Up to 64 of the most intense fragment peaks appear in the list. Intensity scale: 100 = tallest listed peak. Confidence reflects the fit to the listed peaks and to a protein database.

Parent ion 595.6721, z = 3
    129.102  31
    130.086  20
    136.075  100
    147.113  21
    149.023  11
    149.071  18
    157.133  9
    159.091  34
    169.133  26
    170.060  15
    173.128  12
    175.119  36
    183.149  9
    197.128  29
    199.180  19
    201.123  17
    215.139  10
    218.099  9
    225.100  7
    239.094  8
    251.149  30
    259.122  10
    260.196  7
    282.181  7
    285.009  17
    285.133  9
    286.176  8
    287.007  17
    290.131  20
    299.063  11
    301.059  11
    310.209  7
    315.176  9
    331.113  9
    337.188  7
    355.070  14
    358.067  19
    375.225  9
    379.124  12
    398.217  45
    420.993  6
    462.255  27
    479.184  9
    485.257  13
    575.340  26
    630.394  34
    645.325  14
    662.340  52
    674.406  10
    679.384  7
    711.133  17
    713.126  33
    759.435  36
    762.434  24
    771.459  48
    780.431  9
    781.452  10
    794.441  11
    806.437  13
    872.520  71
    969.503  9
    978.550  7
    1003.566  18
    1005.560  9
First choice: IHFPLATYAPIISAE(me)K (35%); or anything else (65%)
Peak labels:
147.113  y1+
674.406  y6+
771.459  y7+
1005.560  y9+
251.149  b2+
398.217  b3+
679.384  b6+
780.431  b7+
129.102  y1-H2O+
130.086  y1-NH3+
762.434  b7-H2O+
282.181  int. PLA
286.176  int. LAT
136.075  imm. Y

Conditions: Source organism: Schistosoma mansoni. The sample: material: male posterior third (back end); time: adult, 45 days after mouse infection; sex: male. For digestion, trypsin was used.